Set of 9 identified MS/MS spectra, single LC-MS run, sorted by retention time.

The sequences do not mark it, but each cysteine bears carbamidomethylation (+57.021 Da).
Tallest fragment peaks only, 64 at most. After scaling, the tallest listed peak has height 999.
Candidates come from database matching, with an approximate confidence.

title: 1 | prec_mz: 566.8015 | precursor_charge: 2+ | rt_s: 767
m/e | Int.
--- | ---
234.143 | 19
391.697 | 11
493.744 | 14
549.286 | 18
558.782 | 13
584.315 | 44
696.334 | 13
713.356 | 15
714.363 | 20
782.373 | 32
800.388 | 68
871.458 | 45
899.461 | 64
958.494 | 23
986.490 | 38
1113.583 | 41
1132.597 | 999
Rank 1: RIANEESVSK, very high
Calculated monoisotopic mass: 1131.5884 Da | Share of listed intensity explained: 95% | Neutral mass: 1131.588 Da
Ions assigned:
| m/z | ion |
|---|---|
| 234.143 | y2 |
| 391.697 | b7-H2O(2+) |
| 493.744 | b9(2+) |
| 549.286 | y5 |
| 584.315 | b5 |
| 696.334 | b6-NH3 |
| 713.356 | b6 |
| 782.373 | b7-H2O |
| 800.388 | b7 |
| 871.458 | a8 |
| 899.461 | b8 |
| 958.494 | a9 |
| 986.490 | b9 |
| 1132.597 | parent |

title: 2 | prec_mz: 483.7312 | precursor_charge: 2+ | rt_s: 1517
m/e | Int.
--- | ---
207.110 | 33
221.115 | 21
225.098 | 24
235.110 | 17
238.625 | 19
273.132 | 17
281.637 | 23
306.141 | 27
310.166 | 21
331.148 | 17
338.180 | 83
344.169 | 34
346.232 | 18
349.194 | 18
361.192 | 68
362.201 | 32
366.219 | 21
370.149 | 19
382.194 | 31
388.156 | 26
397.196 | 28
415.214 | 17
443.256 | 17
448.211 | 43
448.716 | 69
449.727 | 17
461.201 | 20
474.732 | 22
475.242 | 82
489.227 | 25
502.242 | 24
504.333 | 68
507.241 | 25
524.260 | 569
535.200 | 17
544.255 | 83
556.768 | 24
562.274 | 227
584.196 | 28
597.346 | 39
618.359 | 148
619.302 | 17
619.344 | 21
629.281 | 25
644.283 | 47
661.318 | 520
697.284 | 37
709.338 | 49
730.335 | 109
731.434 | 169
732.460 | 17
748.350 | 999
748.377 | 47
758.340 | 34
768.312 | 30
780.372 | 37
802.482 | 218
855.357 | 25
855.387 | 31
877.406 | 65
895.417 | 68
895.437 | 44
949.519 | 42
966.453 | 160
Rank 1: AFSHYRW, very high
Calculated monoisotopic mass: 965.4508 Da | Share of listed intensity explained: 55% | Neutral mass: 965.448 Da
Ions assigned:
| m/z | ion |
|---|---|
| 225.098 | SH internal |
| 306.141 | b3 |
| 344.169 | y2-NH3 |
| 361.192 | y2 |
| 448.211 | y6(2+) |
| 474.732 | parent-H2O(2+) |
| 524.260 | y3 |
| 644.283 | y4-NH3 |
| 661.318 | y4 |
| 730.335 | y5-H2O |
| 748.350 | y5 |
| 877.406 | y6-H2O |
| 895.417 | y6 |
| 966.453 | parent |

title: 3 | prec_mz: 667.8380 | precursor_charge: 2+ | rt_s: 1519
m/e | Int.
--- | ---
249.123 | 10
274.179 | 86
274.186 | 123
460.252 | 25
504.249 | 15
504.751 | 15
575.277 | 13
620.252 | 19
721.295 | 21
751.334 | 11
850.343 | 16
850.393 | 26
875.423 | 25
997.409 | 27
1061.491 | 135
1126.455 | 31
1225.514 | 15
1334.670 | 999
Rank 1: LVDRFEDADVR, high
Calculated monoisotopic mass: 1333.6626 Da | Share of listed intensity explained: 84% | Neutral mass: 1333.661 Da
Ions assigned:
| m/z | ion |
|---|---|
| 274.186 | y2 |
| 460.252 | y4 |
| 504.249 | y8(2+) |
| 504.751 | y8(2+) iso1 |
| 575.277 | y5 |
| 875.423 | b7 |
| 1061.491 | b9 |
| 1334.670 | parent |

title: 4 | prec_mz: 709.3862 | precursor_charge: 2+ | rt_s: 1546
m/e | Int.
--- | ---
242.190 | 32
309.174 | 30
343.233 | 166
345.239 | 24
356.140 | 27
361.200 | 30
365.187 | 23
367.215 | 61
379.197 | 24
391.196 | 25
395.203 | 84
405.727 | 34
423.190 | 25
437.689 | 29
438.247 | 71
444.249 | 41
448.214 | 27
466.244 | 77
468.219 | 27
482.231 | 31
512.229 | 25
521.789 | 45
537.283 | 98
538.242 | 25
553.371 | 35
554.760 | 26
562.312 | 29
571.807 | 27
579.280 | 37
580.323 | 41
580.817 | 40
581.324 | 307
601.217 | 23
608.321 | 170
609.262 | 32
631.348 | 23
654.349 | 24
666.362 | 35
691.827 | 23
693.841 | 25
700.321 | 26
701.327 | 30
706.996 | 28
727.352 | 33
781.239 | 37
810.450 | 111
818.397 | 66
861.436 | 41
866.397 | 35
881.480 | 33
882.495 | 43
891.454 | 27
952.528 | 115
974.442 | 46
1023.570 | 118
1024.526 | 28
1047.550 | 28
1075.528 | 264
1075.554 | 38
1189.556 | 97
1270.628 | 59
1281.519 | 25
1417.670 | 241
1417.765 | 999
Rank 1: SAVHAAAPCPIPVK, very high
Calculated monoisotopic mass: 1416.7548 Da | Share of listed intensity explained: 54% | Neutral mass: 1416.758 Da
Ions assigned:
| m/z | ion |
|---|---|
| 343.233 | y3 |
| 395.203 | b4 |
| 405.727 | y7(2+) |
| 438.247 | a5 |
| 466.244 | b5 |
| 537.283 | b6 |
| 553.371 | y5 |
| 580.323 | a7 |
| 580.817 | y11(2+) |
| 608.321 | b7 |
| 810.450 | y7 |
| 881.480 | y8 |
| 952.528 | y9 |
| 1023.570 | y10 |
| 1075.528 | b11 |
| 1417.765 | parent |

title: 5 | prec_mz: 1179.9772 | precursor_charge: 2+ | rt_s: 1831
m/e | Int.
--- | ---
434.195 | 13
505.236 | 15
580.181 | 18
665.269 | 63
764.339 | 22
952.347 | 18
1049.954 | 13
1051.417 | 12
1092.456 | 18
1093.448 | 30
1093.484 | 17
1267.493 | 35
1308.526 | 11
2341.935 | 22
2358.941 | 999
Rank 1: TCGTCGSLDVTDPCAVCADGSR, high
Calculated monoisotopic mass: 2357.9345 Da | Share of listed intensity explained: 94% | Neutral mass: 2357.940 Da
Ions assigned:
| m/z | ion |
|---|---|
| 434.195 | y4 |
| 505.236 | y5 |
| 580.181 | b5 |
| 665.269 | y6 |
| 764.339 | y7 |
| 952.347 | b9 |
| 1051.417 | b10 |
| 1092.456 | y10 |
| 1267.493 | b12 |
| 1308.526 | y12 |
| 2358.941 | parent |

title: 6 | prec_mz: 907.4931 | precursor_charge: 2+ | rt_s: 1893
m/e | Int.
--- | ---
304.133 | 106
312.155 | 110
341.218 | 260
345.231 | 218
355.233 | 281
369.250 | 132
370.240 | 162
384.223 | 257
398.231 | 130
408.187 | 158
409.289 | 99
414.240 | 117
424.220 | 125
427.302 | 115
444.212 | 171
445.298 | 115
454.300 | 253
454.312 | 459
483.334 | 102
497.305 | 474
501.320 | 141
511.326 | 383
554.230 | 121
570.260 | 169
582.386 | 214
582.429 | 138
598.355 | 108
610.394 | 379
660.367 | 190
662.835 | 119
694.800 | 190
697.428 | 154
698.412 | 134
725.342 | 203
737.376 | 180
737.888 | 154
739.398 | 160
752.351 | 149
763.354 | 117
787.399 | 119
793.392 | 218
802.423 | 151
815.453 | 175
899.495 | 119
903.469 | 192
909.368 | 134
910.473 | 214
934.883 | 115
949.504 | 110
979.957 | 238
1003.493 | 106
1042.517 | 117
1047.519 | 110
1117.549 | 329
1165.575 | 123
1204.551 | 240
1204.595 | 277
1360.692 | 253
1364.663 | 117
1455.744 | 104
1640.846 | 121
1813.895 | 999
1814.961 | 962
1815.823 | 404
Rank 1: IVGAIGVSGGTSAQDGVVAR, high
Calculated monoisotopic mass: 1812.9694 Da | Share of listed intensity explained: 25% | Neutral mass: 1812.972 Da
Ions assigned:
| m/z | ion |
|---|---|
| 341.218 | b4 |
| 345.231 | y3 |
| 454.300 | b5 |
| 483.334 | a6 |
| 501.320 | y5 |
| 511.326 | b6 |
| 610.394 | b7 |
| 697.428 | b8 |
| 737.376 | y16(2+) |
| 815.453 | y8 |
| 1042.517 | y11-H2O |
| 1117.549 | y12 |
| 1204.595 | y13 |
| 1360.692 | y15 |
| 1455.744 | y16-H2O |

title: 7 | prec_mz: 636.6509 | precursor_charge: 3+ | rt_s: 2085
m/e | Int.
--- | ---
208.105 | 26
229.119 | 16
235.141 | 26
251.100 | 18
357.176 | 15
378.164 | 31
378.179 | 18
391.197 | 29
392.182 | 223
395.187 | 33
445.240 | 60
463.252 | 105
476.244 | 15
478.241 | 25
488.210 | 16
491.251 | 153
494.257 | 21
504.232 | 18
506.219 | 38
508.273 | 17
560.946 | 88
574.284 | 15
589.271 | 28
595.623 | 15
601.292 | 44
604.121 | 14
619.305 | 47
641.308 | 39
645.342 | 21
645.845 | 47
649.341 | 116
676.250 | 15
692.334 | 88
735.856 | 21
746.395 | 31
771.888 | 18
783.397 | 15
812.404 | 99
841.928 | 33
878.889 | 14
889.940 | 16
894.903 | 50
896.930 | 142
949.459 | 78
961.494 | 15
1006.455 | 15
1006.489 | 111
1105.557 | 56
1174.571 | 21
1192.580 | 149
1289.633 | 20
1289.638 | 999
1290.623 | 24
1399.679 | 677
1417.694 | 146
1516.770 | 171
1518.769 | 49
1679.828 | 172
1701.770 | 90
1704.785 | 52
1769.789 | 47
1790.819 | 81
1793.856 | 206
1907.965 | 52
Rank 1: LDYVQPSVGHYGVFNGR, very high
Calculated monoisotopic mass: 1906.9326 Da | Share of listed intensity explained: 68% | Neutral mass: 1906.931 Da
Ions assigned:
| m/z | ion |
|---|---|
| 229.119 | b2 |
| 378.164 | DYV internal |
| 391.197 | YVQ internal |
| 392.182 | b3 |
| 463.252 | a4 |
| 478.241 | PSVGH internal |
| 491.251 | b4 |
| 601.292 | b5-H2O |
| 619.305 | b5 |
| 641.308 | PSVGHY internal |
| 649.341 | y6 |
| 812.404 | y7 |
| 949.459 | y8 |
| 1006.489 | y9 |
| 1105.557 | y10 |
| 1174.571 | y11-H2O |
| 1192.580 | y11 |
| 1289.638 | y12 |
| 1399.679 | y13-H2O |
| 1417.694 | y13 |
| 1516.770 | y14 |
| 1679.828 | y15 |

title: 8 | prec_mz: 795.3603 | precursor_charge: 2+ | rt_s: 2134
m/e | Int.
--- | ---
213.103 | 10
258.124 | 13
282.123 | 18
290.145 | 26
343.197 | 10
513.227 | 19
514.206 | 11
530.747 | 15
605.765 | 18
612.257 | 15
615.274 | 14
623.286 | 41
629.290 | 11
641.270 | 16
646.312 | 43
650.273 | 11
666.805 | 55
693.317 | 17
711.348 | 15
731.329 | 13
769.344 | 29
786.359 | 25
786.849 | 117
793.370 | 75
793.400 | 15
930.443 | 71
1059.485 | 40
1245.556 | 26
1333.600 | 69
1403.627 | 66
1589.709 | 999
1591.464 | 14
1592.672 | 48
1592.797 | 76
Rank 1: WASWEHFNELDR, very high
Calculated monoisotopic mass: 1588.7059 Da | Share of listed intensity explained: 80% | Neutral mass: 1588.706 Da
Ions assigned:
| m/z | ion |
|---|---|
| 258.124 | b2 |
| 290.145 | y2 |
| 513.227 | b4-H2O |
| 623.286 | y9(2+) |
| 629.290 | y5-NH3 |
| 646.312 | y5 |
| 666.805 | y10(2+) |
| 693.317 | y11-H2O(2+) |
| 786.359 | parent-H2O(2+) |
| 786.849 | parent-NH3(2+) |
| 793.370 | y6 |
| 930.443 | y7 |
| 1059.485 | y8 |
| 1245.556 | y9 |
| 1403.627 | y11 |
| 1589.709 | parent |

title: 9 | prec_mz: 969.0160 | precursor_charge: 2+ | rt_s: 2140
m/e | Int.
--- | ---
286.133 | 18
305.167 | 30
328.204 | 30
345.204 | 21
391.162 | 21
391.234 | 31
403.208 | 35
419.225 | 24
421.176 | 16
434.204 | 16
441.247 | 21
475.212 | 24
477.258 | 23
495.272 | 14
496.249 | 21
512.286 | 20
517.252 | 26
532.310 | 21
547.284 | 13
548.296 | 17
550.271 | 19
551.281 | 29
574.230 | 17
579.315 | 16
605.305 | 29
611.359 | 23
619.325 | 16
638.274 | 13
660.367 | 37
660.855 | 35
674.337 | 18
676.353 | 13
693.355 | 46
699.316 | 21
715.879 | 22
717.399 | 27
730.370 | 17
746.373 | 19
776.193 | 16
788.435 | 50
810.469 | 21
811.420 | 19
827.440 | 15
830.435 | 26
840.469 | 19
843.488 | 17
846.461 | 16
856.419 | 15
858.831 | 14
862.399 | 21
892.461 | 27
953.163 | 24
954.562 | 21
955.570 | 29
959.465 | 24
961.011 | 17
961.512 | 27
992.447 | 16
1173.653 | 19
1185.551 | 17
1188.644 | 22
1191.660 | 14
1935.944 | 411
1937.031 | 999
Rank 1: TASMILETHLTQVSHLR, high
Calculated monoisotopic mass: 1936.0200 Da | Share of listed intensity explained: 44% | Neutral mass: 1936.017 Da
Ions assigned:
| m/z | ion |
|---|---|
| 391.162 | b4 |
| 495.272 | y4-NH3 |
| 512.286 | y4 |
| 611.359 | y5 |
| 660.855 | y11(2+) |
| 717.399 | y12(2+) |
| 746.373 | b7 |
| 840.469 | y7 |
| 1173.653 | y10-H2O |
| 1191.660 | y10 |
| 1937.031 | parent |

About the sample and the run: The sample is from Caulobacter vibrioides NA1000. Washed cell pellets lysed by pressure disruption with 0.01% SDS; FASP with DTT/iodoacetamide and overnight trypsin digestion; nanoElute C18 25 cm nano-LC coupled to timsTOF Pro, DDA-PASEF, Mascot search. Cleaved with trypsin. The experiment used timsTOF Pro as its mass spectrometer.